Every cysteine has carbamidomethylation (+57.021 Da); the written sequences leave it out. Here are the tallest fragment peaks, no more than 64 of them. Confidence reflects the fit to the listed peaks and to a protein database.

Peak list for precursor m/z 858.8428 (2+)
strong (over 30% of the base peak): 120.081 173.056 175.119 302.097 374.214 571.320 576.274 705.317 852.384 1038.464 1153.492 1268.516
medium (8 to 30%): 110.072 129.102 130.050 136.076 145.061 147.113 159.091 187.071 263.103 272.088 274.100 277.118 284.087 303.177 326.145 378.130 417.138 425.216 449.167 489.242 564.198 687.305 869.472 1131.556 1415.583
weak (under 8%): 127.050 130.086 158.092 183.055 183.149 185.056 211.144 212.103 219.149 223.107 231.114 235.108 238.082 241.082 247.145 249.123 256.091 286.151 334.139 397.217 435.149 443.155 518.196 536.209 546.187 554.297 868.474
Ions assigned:
175.119: y1
303.177: y2
374.214: y3
489.242: y4
576.274: y5
705.317: y6
852.384: y7
1038.464: y8
1153.492: y9
1268.516: y10
1415.583: y11
173.056: b2
302.097: b3
449.167: b4
564.198: b5
158.092: y1-NH3
286.151: y2-NH3
687.305: y6-H2O
284.087: b3-H2O
546.187: b5-H2O
145.061: a2
187.071: int(GE)
235.108: int(FD-CO)
249.123: int(EF-CO)
263.103: int(FD)
277.118: int(EF)
334.139: int(GEF)
378.130: int(FDD)
417.138: int(DDW)
120.081: immonium F
159.091: immonium W
Best hit: DGEFDDWFESDAQR
Match probability: 0.99
Chemical formula: C74H97N19O29
Monoisotopic mass: 1715.6700 Da
Matched intensity: 74%
Backbone bonds with an ion: 12 of 13
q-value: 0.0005
Protein's organism: Spodoptera frugiperda
Precursor neutral mass: 1715.671 Da
Residues the ladder does not order: D1-G2

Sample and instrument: The study covers Spodoptera frugiperda and Trichoplusia ni. The protease used was trypsin. Fragment m/z values are singly charged equivalents where a charge could be assigned, and as recorded otherwise.